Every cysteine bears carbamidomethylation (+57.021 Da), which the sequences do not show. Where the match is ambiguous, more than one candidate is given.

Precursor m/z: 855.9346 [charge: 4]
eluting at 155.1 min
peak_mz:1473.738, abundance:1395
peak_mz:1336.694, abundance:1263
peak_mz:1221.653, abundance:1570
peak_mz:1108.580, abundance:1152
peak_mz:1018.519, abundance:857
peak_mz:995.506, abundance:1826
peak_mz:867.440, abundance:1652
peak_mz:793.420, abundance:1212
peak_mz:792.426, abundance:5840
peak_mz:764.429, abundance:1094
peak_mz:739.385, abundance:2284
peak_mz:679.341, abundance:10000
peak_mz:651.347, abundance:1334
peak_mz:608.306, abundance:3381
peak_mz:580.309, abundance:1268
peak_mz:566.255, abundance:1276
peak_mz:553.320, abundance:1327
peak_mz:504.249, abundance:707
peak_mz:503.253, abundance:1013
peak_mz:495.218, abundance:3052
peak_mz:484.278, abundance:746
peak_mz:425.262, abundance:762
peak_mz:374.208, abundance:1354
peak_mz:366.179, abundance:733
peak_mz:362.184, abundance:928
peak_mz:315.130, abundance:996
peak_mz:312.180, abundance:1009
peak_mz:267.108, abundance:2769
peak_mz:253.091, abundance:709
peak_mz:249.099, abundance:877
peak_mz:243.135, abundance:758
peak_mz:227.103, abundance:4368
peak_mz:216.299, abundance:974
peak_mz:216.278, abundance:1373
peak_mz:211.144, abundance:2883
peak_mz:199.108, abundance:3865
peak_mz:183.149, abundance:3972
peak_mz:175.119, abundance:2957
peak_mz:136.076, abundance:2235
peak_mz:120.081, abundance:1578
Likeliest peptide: HELDLAIPEPLYENAEIHDLLQQGEQLHR
Probability correct: 99%
Close rivals: none
Modifications: none
Elemental formula: C151H234N42O49
Theoretical neutral mass: 3419.7110 Da
Mass error: -0.5 ppm
Matched intensity: 90%
Bond coverage: 17 of 28
Identified fragments: 679.341 -> b6, 792.426 -> b7, 227.103 -> internal PE, 183.149 -> internal IP-28, 199.108 -> internal PE-28, 608.306 -> b5, 495.218 -> b4, 175.119 -> y1, 211.144 -> internal IP, 267.108 -> b2, 739.385 -> y6, 136.076 -> Imm-Y, 995.506 -> y8, 867.440 -> y7, 1221.653 -> y10, 1473.738 -> y12, 374.208 -> internal PLY, 651.347 -> a6, 553.320 -> y4, 580.309 -> a5, 1336.694 -> y11, 1108.580 -> y9, 764.429 -> a7, 503.253 -> internal EPLY, 312.180 -> y2, 315.130 -> internal ENA, 362.184 -> b3-18, 249.099 -> b2-18, 1018.519 -> b9, 425.262 -> y3, 243.135 -> internal EL, 366.179 -> internal IHD, 253.091 -> internal HD

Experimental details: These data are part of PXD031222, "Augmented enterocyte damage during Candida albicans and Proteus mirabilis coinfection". Organisms in this study: Candida albicans and Proteus mirabilis HI4320. Sample details: strain: HI4320; medium: KBM cell culture medium; treatment: none (unconditioned medium); time: 5 h. Cleaved with trypsin. Instrument for these spectra: Q Exactive HF.